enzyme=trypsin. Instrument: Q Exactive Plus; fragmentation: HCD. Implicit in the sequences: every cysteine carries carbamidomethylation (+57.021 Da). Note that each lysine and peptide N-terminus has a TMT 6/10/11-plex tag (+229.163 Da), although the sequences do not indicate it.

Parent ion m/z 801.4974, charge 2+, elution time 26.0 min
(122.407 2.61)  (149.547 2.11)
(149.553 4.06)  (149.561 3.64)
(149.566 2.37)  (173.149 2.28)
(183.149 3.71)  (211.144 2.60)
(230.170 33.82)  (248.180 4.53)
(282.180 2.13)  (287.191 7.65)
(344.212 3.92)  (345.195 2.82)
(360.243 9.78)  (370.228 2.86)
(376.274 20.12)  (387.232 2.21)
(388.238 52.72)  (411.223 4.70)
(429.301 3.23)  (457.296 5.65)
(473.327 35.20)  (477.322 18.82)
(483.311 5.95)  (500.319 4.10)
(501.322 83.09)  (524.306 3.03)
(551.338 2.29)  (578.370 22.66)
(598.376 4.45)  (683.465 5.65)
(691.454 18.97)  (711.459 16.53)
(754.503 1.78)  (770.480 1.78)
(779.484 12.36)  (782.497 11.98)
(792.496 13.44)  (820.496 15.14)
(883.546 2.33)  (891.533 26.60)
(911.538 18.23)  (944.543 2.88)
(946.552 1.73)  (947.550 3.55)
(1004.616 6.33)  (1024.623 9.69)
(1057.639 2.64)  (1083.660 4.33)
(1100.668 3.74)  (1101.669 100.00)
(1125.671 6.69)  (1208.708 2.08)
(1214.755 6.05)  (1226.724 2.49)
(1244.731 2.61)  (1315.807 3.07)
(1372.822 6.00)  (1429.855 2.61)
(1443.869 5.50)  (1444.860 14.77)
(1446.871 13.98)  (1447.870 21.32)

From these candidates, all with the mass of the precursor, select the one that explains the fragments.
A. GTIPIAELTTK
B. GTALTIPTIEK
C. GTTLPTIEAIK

A

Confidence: secure, 99%
Assignments: 183.149 IP-CO internal | 211.144 IP internal | 230.170 whole tag | 282.180 PIA internal | 287.191 b1 | 360.243 a2 | 370.228 b2-H2O | 376.274 y1 | 388.238 b2 | 411.223 PIAE internal | 473.327 a3 | 477.322 y2 | 483.311 b3-H2O | 501.322 b3 | 524.306 PIAEL internal | 551.338 y8²⁺ | 578.370 y3 | 598.376 b4 | 683.465 a5 | 691.454 y4 | 711.459 b5 | 754.503 a6 | 782.497 b6 | 792.496 prec-H2O²⁺ | 820.496 y5 | 883.546 a7 | 891.533 y6 | 911.538 b7 | 1004.616 y7 | 1024.623 b8 | 1083.660 y8-H2O | 1101.669 y8 | 1125.671 b9 | 1208.708 b10-H2O | 1214.755 y9 | 1226.724 b10 | 1315.807 y10